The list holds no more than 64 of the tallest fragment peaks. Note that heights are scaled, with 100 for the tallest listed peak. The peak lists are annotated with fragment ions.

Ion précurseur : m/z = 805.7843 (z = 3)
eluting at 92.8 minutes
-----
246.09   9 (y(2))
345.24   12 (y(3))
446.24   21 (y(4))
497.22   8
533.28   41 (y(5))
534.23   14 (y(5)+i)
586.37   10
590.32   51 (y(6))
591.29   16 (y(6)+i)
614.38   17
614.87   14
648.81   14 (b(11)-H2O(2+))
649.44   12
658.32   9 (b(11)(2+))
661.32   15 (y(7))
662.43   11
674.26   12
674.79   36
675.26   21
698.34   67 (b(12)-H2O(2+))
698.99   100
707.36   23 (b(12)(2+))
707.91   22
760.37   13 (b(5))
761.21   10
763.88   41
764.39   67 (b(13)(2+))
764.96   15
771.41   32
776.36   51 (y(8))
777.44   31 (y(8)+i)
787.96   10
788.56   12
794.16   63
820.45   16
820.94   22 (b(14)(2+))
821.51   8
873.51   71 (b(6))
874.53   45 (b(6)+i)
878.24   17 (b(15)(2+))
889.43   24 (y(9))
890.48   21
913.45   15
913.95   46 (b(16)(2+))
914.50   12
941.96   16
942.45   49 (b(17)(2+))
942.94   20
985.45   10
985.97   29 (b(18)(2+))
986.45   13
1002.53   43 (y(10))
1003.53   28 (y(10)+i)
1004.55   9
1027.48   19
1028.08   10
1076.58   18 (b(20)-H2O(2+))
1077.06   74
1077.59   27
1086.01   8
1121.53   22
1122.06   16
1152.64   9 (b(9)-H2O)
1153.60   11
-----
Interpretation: (tmtpro)-AALAELPAEGSVILDAGSTVAR
Est. probability: 0.99
Alternatives: none
Modified residues: a TMTpro tag on the N-terminus
Molecular formula: C99[13C]7H180N26[15N]2O35
Theoretical neutral mass: 2414.3341 Da
Error: -1.3 ppm
Cleavages seen: 12 of 21
Source protein: Lactose phosphotransferase system repressor (KY5_3406c, A0A291QAE9)
Residues: 85-106
Observed mass: 2414.331 Da
Order taken from the database: A1-E5, P7-S11, A21-R22

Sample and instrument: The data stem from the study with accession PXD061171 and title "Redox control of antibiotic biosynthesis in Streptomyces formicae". Taxon: Streptomyces formicae. Experimental condition: material: whole-cell biomass; medium: SFM agar; time: 5 days growth. Digestion was done with trypsin. The measurements used Orbitrap Eclipse as the mass spectrometer and CID for fragmentation. MS2 resolution: low (0.5 m/z tolerance).